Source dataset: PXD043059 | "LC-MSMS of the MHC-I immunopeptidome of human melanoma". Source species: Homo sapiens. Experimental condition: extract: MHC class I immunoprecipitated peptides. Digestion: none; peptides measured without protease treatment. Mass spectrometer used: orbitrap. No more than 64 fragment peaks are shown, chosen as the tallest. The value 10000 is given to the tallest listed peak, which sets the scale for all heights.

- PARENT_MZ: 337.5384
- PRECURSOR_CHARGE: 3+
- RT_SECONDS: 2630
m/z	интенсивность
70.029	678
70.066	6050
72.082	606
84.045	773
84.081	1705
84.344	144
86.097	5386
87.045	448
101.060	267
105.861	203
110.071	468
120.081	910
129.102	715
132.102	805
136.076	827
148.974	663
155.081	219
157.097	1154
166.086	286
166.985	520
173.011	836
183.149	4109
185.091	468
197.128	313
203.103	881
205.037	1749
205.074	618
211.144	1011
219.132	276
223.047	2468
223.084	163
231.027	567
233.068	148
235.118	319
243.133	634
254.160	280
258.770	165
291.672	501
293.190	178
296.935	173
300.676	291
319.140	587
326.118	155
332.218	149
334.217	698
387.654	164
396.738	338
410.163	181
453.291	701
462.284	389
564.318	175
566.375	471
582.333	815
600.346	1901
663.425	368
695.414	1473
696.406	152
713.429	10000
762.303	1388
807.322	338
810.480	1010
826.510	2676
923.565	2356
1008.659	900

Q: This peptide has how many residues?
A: Peptide length = 9 residues.

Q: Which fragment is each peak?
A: 70.066 imm P; 84.045 imm Q-17; 86.097 imm L/I; 157.097 a2; 183.149 internal-PL-28; 185.091 b2; 203.103 y2; 211.144 internal-PL; 291.672 b5(2+); 293.190 y5(2+); 453.291 b8(2+); 462.284 y8(2+); 564.318 b5-18; 582.333 b5; 695.414 b6; 696.406 y6-17; 713.429 y6; 826.510 y7; 923.565 y8

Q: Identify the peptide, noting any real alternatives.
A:
1. SPLQRILPS | 0.98

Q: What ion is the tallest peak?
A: m/z 713.429: y6, the last 6 residues (QRILPS), charge 1+.

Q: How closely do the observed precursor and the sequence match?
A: Error +1.3 ppm vs. calculated m/z 337.5380.

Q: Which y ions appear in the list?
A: y2, y5, y6, y7 and y8.